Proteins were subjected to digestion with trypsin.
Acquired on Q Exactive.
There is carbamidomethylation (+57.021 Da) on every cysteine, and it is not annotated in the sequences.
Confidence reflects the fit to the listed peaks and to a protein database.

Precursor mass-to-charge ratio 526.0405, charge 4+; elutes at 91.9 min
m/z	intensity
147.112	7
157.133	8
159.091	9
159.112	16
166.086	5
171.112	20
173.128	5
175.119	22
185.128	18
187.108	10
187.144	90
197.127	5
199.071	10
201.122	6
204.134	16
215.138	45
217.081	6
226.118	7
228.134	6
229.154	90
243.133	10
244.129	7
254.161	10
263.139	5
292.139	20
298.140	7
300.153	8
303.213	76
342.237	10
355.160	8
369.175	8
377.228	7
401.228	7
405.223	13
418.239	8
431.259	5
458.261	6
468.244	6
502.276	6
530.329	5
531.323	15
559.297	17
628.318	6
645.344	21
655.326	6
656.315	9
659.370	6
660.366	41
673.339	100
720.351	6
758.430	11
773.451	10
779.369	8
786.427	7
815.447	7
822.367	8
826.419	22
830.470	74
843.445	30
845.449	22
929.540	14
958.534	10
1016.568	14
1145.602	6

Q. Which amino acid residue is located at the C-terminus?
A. Arginine, R.

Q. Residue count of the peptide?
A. Peptide length = 19 residues.

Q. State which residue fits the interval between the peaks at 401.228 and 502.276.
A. The match is threonine (T): gap 101.048, residue mass 101.048.

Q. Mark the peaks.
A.
  175.119 y1 +R
  303.213 y2 +K
  418.239 y3 +D
  531.323 y4 +L
  660.366 y5 +E
  773.451 y6 +I
  830.470 y7 +G
  929.540 y8 +V
  1016.568 y9 +S
  254.161 b2 +RP
  401.228 b3 +F
  502.276 b4 +T
  559.297 b5 +G
  673.339 b6 +N
  786.427 b7 +L
  843.445 b8 +G
  655.326 b6-H2O
  656.315 b6-NH3
  826.419 b8-NH3
  645.344 a6
  758.430 a7
  815.447 a8
  159.112 internal SV-CO
  171.112 internal LG
  187.108 internal SV
  199.071 internal ES-H2O
  215.138 internal LE-CO
  217.081 internal ES
  228.134 internal NL
  243.133 internal LE
  244.129 internal DK
  300.153 internal GLE

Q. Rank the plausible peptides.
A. RPFTGNLGLESVGIELDKR
P(correct): 99%

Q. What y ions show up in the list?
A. y1, y2, y3, y4, y5, y6, y7, y8 and y9.

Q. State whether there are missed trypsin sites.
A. Total missed: 1 (after K18).